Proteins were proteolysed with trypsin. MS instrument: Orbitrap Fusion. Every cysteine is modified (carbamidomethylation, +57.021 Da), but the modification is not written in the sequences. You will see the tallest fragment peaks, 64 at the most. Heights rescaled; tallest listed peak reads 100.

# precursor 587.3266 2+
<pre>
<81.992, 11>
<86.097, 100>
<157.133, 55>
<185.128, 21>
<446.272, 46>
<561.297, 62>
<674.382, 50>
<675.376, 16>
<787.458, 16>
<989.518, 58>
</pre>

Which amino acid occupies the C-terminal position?
Arginine, symbol R.

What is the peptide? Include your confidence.
LASDLIDGTLR [0.99]

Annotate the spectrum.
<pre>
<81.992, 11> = none
<86.097, 100> = imm(L/I)
<157.133, 55> = a2
<185.128, 21> = b2
<446.272, 46> = y4
<561.297, 62> = y5
<674.382, 50> = y6
<675.376, 16> = none
<787.458, 16> = y7
<989.518, 58> = y9
</pre>

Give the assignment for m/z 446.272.
Peak m/z 446.272 -> y4: the last 4 residues (GTLR), charge 1+.